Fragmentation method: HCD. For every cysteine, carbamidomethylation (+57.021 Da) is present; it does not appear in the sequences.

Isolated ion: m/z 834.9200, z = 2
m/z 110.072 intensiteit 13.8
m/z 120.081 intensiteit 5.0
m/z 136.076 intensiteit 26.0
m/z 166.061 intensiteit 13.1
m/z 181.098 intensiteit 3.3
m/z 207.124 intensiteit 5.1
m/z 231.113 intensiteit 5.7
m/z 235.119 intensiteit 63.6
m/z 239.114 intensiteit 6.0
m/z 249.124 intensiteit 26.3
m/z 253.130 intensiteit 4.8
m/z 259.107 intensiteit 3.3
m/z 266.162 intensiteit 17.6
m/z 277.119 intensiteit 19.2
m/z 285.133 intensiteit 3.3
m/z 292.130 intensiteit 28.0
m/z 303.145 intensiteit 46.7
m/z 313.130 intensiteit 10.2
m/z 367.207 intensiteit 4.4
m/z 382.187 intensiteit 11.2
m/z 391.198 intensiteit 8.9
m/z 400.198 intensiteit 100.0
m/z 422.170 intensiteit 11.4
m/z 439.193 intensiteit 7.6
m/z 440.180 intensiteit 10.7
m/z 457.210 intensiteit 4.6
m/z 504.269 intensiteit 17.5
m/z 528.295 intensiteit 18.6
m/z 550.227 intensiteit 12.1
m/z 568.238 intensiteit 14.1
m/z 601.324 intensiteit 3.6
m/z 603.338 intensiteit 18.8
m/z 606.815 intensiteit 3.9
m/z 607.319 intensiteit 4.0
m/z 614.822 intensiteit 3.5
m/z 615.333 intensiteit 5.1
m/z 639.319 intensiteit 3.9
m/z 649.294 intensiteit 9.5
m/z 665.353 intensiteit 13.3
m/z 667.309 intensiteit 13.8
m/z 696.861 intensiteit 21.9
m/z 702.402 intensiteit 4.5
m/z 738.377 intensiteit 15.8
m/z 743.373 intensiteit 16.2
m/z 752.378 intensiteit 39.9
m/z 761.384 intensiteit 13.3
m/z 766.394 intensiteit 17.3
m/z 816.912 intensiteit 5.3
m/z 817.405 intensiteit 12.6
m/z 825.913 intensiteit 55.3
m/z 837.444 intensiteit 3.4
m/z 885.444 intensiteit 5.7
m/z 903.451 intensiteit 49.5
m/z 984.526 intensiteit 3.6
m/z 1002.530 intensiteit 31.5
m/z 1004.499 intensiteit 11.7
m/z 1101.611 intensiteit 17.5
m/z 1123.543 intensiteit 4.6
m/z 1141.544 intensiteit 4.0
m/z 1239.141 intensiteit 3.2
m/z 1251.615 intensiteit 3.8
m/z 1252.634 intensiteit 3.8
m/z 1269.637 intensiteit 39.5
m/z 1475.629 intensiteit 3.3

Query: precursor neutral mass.
In daltons, 1667.825, from (m/z − 1.00728) × 2.

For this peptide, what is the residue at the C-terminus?
F, that is, phenylalanine.

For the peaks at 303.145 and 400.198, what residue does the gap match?
gap=97.053; residue=proline (P); residue mass=97.053

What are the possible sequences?
EFYQVVHTHKPHF
Match confidence: firm, 99%
Could also be: none close

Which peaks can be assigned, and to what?
303.145 → y2
400.198 → y3
528.295 → y4
665.353 → y5
766.394 → y6
1002.530 → y8
1101.611 → y9
615.333 → y10 2+
696.861 → y11 2+
277.119 → b2
440.180 → b3
568.238 → b4
667.309 → b5
903.451 → b7
1004.499 → b8
1141.544 → b9
1269.637 → b10
752.378 → b12 2+
285.133 → y2-H2O
382.187 → y3-H2O
885.444 → y7-H2O
984.526 → y8-H2O
606.815 → y10-NH3 2+
761.384 → y12-H2O 2+
259.107 → b2-H2O
422.170 → b3-H2O
550.227 → b4-H2O
649.294 → b5-H2O
1123.543 → b9-H2O
1251.615 → b10-H2O
743.373 → b12-H2O 2+
249.124 → a2
639.319 → a5
825.913 → precursor-H2O 2+
207.124 → internal PH-CO
235.119 → internal PH
239.114 → internal HT
266.162 → internal HK
292.130 → internal YQ
367.207 → internal THK
391.198 → internal YQV
504.269 → internal HTHK
110.072 → imm H
120.081 → imm F
136.076 → imm Y
607.319 → y10-NH3 2+ isotope

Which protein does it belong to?
Inositol polyphosphate-5-phosphatase A (INPP5A, Q14642), residues 36 to 48.

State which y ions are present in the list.
y2, y3, y4, y5, y6, y8, y9, y10 and y11.

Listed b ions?
b2, b3, b4, b5, b7, b8, b9, b10 and b12.

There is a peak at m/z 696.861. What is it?
The peak at m/z 696.861 is the ion y11 2+, which here means the last 11 residues (YQVVHTHKPHF), charge 2+.